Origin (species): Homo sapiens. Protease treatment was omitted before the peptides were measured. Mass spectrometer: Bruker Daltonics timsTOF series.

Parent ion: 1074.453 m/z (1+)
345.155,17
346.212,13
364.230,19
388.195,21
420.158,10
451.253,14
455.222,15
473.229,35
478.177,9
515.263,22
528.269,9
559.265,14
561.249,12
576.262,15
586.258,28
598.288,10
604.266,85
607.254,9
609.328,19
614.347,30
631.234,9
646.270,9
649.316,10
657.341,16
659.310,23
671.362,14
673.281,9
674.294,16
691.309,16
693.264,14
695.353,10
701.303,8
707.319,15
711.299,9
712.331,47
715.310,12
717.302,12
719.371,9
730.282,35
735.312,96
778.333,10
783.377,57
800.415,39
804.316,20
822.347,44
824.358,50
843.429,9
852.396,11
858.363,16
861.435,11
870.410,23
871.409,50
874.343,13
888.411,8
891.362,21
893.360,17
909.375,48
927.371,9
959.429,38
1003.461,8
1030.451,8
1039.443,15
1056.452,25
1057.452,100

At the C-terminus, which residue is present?
Phenylalanine (F).

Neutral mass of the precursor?
Neutral mass = 1 × (m/z − 1.00728) = 1073.446 Da.

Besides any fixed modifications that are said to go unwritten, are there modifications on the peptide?
No.

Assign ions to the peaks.
388.20 -> KQM internal | 455.22 -> b4-H2O | 473.23 -> b4 | 478.18 -> QMMS internal | 586.26 -> b5-H2O | 604.27 -> b5 | 707.32 -> a6 | 717.30 -> b6-H2O | 730.28 -> y6 | 735.31 -> b6 | 804.32 -> b7-H2O | 822.35 -> b7 | 858.36 -> y7 | 891.36 -> b8-H2O | 909.38 -> b8 | 959.43 -> y8 | 1056.45 -> precursor-H2O | 1057.45 -> precursor-NH3

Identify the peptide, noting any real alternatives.
DTKQMMSSF
Est. probability: 99%

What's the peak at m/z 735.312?
m/z 735.312: b6, the first 6 residues (DTKQMM), charge 1+.